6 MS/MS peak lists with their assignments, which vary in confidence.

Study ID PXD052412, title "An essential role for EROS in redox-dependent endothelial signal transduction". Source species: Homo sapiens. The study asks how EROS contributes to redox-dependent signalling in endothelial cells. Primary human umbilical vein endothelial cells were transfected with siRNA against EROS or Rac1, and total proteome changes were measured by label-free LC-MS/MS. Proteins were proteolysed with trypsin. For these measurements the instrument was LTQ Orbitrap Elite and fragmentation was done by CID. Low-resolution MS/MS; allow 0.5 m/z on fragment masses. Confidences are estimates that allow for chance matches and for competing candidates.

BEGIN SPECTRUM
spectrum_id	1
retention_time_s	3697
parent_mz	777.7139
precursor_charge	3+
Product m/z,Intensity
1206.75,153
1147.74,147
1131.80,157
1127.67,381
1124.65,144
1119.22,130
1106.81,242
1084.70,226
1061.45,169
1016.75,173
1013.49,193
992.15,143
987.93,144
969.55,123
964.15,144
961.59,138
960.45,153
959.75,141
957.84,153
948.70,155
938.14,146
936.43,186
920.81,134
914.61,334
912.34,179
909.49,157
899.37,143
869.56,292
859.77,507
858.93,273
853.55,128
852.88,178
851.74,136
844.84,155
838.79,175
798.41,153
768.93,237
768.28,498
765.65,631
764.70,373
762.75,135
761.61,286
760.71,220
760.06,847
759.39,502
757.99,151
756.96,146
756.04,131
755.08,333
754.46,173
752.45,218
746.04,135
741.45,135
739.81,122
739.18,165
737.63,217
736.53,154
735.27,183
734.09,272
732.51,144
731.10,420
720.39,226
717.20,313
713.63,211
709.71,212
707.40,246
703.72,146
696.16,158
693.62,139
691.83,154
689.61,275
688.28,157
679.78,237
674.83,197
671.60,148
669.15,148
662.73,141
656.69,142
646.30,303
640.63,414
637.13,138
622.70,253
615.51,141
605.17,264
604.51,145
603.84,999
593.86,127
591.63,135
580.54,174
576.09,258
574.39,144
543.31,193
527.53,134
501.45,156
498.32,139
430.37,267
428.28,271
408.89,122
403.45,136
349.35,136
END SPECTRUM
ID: not identified

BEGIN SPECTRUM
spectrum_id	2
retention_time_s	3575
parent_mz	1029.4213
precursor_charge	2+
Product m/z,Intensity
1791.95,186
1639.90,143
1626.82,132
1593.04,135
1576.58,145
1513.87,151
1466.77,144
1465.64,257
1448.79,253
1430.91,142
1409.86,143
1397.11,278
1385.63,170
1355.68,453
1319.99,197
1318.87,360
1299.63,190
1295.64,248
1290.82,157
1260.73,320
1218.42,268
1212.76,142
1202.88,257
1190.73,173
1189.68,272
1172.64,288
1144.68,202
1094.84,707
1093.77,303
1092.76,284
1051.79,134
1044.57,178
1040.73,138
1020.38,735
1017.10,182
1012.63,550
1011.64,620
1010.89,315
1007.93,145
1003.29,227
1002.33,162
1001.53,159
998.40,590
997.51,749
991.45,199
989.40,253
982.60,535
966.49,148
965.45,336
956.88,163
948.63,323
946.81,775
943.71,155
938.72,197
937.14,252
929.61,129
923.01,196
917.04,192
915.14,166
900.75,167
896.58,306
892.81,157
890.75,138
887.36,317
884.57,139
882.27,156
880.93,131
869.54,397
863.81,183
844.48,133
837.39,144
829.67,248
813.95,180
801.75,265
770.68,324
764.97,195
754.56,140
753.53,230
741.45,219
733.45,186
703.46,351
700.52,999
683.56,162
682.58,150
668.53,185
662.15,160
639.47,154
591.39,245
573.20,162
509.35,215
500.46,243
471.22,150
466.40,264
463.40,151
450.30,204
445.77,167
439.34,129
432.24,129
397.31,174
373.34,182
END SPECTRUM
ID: not identified

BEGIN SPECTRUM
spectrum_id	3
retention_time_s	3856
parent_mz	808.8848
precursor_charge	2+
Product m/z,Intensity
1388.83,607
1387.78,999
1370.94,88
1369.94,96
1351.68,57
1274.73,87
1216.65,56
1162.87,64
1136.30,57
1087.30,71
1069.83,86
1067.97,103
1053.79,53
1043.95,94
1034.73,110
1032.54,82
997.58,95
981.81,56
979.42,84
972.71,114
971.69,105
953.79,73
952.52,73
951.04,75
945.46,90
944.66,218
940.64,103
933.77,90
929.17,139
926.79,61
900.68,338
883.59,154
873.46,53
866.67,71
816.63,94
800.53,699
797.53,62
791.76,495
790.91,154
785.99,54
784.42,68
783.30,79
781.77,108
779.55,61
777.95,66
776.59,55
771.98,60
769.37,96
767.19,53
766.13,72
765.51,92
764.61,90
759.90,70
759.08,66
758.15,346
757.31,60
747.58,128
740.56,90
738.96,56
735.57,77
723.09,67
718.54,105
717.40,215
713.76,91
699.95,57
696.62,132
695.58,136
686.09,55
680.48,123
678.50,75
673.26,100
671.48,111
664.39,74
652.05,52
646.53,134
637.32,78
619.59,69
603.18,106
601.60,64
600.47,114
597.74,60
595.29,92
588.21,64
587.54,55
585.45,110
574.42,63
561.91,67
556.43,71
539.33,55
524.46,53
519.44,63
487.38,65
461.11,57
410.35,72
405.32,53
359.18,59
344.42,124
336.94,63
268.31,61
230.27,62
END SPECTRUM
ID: ESTGAQVQVAGDMLPN, probability 0.75; alternatively another sequence or form, probability 0.25
Annotation: {"1387.78": "b14", "1388.83": "b14 isotope", "900.68": "b9", "944.66": "y9", "717.40": "y7", "883.59": "b9-NH3", "646.53": "y6", "971.69": "b10", "718.54": "y7 isotope", "673.26": "b7", "1369.94": "b14-H2O", "816.63": "y8", "945.46": "y9 isotope", "1370.94": "b14-H2O isotope", "1274.73": "b13", "953.79": "b10-H2O", "556.43": "b6-H2O", "574.42": "b6", "230.27": "y2"}

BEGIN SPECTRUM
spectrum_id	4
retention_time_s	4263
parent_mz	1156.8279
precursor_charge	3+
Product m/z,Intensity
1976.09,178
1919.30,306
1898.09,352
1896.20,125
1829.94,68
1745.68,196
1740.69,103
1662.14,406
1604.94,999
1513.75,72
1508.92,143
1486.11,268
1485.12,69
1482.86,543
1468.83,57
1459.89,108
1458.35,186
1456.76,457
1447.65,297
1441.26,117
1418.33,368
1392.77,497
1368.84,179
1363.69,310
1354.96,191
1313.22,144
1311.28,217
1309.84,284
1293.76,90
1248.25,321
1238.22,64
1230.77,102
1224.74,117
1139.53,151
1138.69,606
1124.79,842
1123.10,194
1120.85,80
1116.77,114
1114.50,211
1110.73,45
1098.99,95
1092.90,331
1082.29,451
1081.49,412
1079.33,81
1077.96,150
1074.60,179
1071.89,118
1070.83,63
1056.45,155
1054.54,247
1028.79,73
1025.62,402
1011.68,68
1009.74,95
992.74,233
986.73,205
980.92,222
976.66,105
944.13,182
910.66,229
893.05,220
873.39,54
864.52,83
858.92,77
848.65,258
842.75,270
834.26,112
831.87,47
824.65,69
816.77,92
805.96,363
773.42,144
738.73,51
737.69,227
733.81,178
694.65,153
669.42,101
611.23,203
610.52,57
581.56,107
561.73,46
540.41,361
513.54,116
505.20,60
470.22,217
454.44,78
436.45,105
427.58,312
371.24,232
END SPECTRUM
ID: DNLTLWTSDM[+15.9949]QGDGEEQN[+0.9840]KEALQDVEDENQ, probability 0.50; alternatively DNLTLWTSDM[+15.9949]QGDGEEQ[+0.9840]NKEALQDVEDENQ, probability 0.25; alternatively another sequence or form, probability 0.25
Annotation under the best match: {"1604.94": "b28 2+", "1138.69": "y20 2+", "1482.86": "b26 2+", "1456.76": "y25 2+", "1081.49": "b19-H2O 2+", "1662.14": "b29 2+", "1418.33": "b25 2+", "1363.69": "y24 2+", "1447.65": "y25-H2O 2+", "1311.28": "b23 2+", "1368.84": "b24 2+", "1074.60": "y19 2+", "1313.22": "y23 2+", "1238.22": "b22-H2O 2+", "505.20": "y4"}

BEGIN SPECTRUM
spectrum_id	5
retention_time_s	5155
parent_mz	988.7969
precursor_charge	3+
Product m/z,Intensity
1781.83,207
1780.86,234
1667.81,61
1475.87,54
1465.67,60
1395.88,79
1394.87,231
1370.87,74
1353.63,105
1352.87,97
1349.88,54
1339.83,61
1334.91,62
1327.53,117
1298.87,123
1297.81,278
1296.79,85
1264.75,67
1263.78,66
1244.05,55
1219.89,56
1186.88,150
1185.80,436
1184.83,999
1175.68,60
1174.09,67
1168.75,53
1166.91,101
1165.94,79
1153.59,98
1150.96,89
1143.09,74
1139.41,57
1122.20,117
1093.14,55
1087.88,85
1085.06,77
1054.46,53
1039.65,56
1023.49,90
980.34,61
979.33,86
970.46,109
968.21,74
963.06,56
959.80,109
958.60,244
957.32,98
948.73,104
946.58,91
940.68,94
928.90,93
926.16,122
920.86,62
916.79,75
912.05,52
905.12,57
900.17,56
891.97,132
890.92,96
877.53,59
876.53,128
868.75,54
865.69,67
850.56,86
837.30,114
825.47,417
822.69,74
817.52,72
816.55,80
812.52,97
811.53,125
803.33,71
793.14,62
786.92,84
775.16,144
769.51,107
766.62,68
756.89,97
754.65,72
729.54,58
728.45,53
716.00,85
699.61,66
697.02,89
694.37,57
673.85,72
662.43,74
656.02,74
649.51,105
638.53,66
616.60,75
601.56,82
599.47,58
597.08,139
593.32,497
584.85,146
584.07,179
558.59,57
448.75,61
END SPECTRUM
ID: VEMGTSSQNDVDMSWIPQETLNQINK, probability 0.90
Mods: none
Chemical formula: C124H198N34O46S2
Intensity explained: 36%
Annotation: {"1184.83": "y10", "1185.80": "y10 isotope", "825.47": "b15-H2O 2+", "1297.81": "y11", "958.60": "y16 2+", "1780.86": "b16", "1394.87": "b13", "1781.83": "b16 isotope", "1298.87": "y11 isotope", "649.51": "y11 2+", "1352.87": "b24 2+", "890.92": "b16 2+", "1087.88": "y9", "1395.88": "b13 isotope", "616.60": "y5", "1263.78": "b12", "1667.81": "b15", "729.54": "y6", "599.47": "y5-NH3"}

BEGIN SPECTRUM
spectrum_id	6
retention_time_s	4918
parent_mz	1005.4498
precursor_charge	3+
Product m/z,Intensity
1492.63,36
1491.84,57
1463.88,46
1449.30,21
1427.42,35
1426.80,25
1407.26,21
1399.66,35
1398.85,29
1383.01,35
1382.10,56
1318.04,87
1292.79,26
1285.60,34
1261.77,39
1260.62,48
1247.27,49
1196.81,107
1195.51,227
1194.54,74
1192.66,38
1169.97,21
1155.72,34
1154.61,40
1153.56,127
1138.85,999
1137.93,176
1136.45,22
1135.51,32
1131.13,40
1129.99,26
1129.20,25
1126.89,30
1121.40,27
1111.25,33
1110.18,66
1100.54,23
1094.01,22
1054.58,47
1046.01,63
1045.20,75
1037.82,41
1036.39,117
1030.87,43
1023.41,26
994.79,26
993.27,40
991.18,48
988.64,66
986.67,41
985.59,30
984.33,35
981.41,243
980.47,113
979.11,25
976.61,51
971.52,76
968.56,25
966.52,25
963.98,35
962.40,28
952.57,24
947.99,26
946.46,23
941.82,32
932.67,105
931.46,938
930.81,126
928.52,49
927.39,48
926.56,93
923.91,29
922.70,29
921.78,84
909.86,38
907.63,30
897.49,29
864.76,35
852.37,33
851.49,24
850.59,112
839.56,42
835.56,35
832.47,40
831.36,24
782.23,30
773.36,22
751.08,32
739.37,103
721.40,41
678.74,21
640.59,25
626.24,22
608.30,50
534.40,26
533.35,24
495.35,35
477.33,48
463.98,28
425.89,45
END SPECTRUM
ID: SYEDMIGEEVPSDQYYWAPLAQHER isolated at M+1, probability 0.75; alternatively SYEDMIGEEVPSDQ[+0.9840]YYWAPLAQHER, probability 0.10; alternatively another sequence or form, probability 0.15
Annotation under the best match: {"1137.93": "y19 2+", "1153.56": "b10", "930.81": "y15 2+", "1036.39": "b9-H2O or y17-H2O 2+", "980.47": "y16 2+", "850.59": "y7", "739.37": "b6", "1318.04": "y22 2+", "921.78": "y8", "1054.58": "b9", "1154.61": "b10 isotope", "495.35": "b4", "922.70": "y8 isotope", "851.49": "y7 isotope", "626.24": "b5"}